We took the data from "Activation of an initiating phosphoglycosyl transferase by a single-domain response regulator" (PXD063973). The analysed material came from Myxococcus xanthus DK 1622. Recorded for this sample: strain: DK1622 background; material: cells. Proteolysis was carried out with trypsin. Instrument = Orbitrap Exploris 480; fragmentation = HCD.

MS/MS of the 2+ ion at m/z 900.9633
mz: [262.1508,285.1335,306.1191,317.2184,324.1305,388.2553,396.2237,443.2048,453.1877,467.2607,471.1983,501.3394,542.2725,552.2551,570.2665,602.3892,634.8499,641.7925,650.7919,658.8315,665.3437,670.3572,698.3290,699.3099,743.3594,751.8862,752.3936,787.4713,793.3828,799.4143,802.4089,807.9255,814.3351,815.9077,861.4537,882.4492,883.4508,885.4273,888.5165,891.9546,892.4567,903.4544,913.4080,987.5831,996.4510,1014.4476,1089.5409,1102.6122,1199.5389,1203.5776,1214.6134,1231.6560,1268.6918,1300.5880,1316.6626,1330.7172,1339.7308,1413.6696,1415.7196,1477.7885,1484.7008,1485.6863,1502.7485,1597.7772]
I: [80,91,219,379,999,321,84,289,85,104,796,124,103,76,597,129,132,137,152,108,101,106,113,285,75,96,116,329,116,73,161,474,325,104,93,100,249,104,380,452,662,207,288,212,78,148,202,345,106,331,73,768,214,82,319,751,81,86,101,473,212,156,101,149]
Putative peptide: ADHFVEDVTGQTLALGK
Match probability: 0.99
PTMs: none | Molecular formula: C79H125N21O27 | Error: +3.7 ppm | Backbone bonds with an ion: 13 of 16 | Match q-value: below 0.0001 | Protein match: Iron compound ABC transporter, periplasmic iron compound-binding protein (MXAN_6000, Q1CZN8) | Organism: Myxococcus xanthus
Ion assignments: [(285.1335, "internal-HF"), (306.1191, "b3-18"), (317.2184, "y3"), (324.1305, "b3"), (388.2553, "y4"), (443.2048, "a4"), (453.1877, "b4-18"), (471.1983, "b4"), (501.3394, "y5"), (542.2725, "a5"), (552.2551, "b5-18"), (570.2665, "b5"), (602.3892, "y6"), (641.7925, "b12-18^2"), (650.7919, "b12^2"), (698.3290, "b13-18^2"), (699.3099, "b6"), (787.4713, "y8"), (799.4143, "y15-17^2"), (807.9255, "y15^2"), (814.3351, "b7"), (888.5165, "y9"), (891.9546, "precursor-18^2"), (892.4567, "precursor-17^2"), (913.4080, "b8"), (987.5831, "y10"), (996.4510, "b9-18"), (1014.4476, "b9"), (1102.6122, "y11"), (1199.5389, "b11"), (1214.6134, "y12-17"), (1231.6560, "y12"), (1300.5880, "b12"), (1330.7172, "y13"), (1413.6696, "b13"), (1477.7885, "y14"), (1484.7008, "b14"), (1597.7772, "b15")]